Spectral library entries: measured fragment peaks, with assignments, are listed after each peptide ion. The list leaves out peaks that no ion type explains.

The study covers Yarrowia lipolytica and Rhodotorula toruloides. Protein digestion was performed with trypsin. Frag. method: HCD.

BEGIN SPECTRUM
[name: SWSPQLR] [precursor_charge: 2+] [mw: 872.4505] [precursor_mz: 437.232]
m/z;rel_int;annotation
158.092;24;y1-NH3
159.092;30;imm. W
175.119;201;y1
226.119;17;internal PQ
246.123;393;a2
257.160;70;y4(2+)
274.118;285;b2
288.204;31;y2
291.672;103;y5-H2O(2+)
361.153;16;b3
416.260;36;y3
513.314;397;y4
582.335;35;y5-H2O
583.323;42;y5-NH3
600.346;999;y5
END SPECTRUM
Estimated probability: 98%

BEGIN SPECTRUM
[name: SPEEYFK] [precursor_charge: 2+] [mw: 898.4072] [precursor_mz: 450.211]
m/z;rel_int;annotation
120.080;61;imm. F
129.101;84;y1-H2O
130.085;59;y1-NH3
136.075;48;imm. Y
147.112;117;y1
157.096;221;a2
185.091;107;b2
199.106;35;internal PE-CO
227.101;62;internal PE
259.091;23;internal EE
276.170;15;y2-H2O
294.180;109;y2
296.123;21;b3-H2O
314.133;25;b3
356.144;47;internal PEE
397.688;48;y6-H2O(2+)
404.144;26;internal EEY-H2O
406.694;999;y6(2+)
422.156;32;internal EEY
441.204;45;precursor-H2O(2+)
443.176;25;b4
457.244;89;y3
519.208;47;internal PEEY
568.277;35;y4-H2O
578.243;11;a5
586.286;131;y4
606.240;13;b5
666.274;18;internal PEEYF
697.318;95;y5-H2O
715.329;376;y5
812.381;113;y6
END SPECTRUM
Estimated probability: 99%

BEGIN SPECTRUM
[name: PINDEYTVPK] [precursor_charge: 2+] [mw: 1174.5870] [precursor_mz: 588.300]
m/z;rel_int;annotation
129.102;92;y1-H2O
130.086;24;y1-NH3
136.075;21;imm. Y
147.113;90;y1
183.149;968;a2
211.144;307;b2
226.155;167;y2-H2O
230.077;39;internal ND
244.166;999;y2
245.077;14;internal DE
325.187;127;b3
343.235;78;y3
359.121;81;internal NDE
440.215;148;b4
444.282;40;y4
509.190;16;internal DEYT
522.184;53;internal NDEY
551.247;22;b5-H2O
552.234;23;b5-NH3
569.258;112;b5
579.297;23;precursor-H2O(2+)
579.788;52;precursor-NH3(2+)
607.347;67;y5
715.293;23;b6-NH3
732.320;87;b6
736.388;87;y6
815.358;192;b7-H2O
833.370;93;b7
851.416;120;y7
904.439;22;a8
914.425;108;b8-H2O
932.433;48;b8
947.445;21;y8-H2O
948.434;59;y8-NH3
965.458;945;y8
1078.540;289;y9
END SPECTRUM
Estimated probability: 99%

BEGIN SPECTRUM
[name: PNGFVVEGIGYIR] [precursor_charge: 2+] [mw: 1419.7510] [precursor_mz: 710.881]
m/z;rel_int;annotation
120.080;212;imm. F
136.075;185;imm. Y
175.118;224;y1
212.100;234;b2
269.122;255;b3
388.197;209;a4
416.192;315;b4
678.393;315;y6
701.866;210;precursor-H2O(2+)
807.428;422;y7
906.503;999;y8
1005.575;561;y9
1209.664;392;y11
END SPECTRUM
Estimated probability: 99%

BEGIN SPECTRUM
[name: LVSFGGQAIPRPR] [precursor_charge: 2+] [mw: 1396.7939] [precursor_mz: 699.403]
m/z;rel_int;annotation
120.080;218;imm. F
175.118;176;y1
185.127;137;internal AI
185.164;899;a2
207.111;174;internal SF-CO
213.159;385;b2
235.109;110;internal SF
272.171;371;y2
300.191;260;b3
419.254;162;y7(2+)
508.298;587;y4-NH3
525.325;691;y4
549.811;355;y10(2+)
561.300;128;b6
593.327;999;y11(2+)
642.863;409;y12(2+)
690.397;391;precursor-H2O(2+)
690.893;669;precursor-NH3(2+)
692.416;348;y6-NH3
709.448;218;y6
760.400;158;b8
877.498;142;y8-NH3
894.517;153;y8
934.522;495;y9-NH3
951.550;359;y9
1081.597;178;y10-NH3
1098.624;203;y10
1126.642;175;b11
1168.617;334;y11-NH3
1185.651;543;y11
END SPECTRUM
Estimated probability: 99%